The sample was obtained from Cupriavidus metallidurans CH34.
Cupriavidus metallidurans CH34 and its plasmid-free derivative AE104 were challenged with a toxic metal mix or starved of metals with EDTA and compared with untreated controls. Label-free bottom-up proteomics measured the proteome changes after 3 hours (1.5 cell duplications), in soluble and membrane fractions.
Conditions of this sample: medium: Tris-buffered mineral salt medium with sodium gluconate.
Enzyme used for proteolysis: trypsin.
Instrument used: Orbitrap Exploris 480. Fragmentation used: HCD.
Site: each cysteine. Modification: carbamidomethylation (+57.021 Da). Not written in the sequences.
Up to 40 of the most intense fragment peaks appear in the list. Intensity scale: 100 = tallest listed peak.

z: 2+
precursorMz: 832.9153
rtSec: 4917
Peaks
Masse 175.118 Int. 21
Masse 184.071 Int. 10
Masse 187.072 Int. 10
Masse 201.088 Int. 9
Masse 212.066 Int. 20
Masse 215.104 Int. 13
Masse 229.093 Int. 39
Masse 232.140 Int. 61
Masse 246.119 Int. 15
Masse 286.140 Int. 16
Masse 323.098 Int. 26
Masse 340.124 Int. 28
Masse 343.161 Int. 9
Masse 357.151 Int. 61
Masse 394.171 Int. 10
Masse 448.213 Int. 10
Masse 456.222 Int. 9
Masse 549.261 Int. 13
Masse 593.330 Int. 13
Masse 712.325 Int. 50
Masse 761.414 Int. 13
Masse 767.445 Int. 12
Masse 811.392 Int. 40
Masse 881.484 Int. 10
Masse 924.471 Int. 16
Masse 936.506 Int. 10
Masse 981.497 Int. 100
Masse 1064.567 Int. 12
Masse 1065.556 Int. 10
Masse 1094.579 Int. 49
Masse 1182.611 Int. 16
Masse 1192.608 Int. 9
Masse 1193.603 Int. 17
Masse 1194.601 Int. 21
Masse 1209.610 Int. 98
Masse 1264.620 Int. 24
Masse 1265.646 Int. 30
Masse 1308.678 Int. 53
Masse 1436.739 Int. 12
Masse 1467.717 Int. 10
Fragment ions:
175.12  y1
232.14  y2
448.21  y4
549.26  y5
712.33  y6
811.39  y7
924.47  y8
981.50  y9
1094.58  y10
1209.61  y11
1308.68  y12
1436.74  y13
229.09  b2
357.15  b3
456.22  b4
212.07  b2-NH3
340.12  b3-NH3
215.10  internal-VD
286.14  internal-DLG
343.16  internal-QVD
Leading candidate: NNQVDLGLVYTTDGR
Conf.: 0.99
Modified residues: none
Monoisotopic mass: 1663.8166 Da
Precursor mass error: -0.3 ppm
Share of listed intensity explained: 71%
Cleavages seen: 12 of 14
Organism: Cupriavidus metallidurans
Measured neutral mass: 1663.816 Da
Stretches of unproven order: T12-D13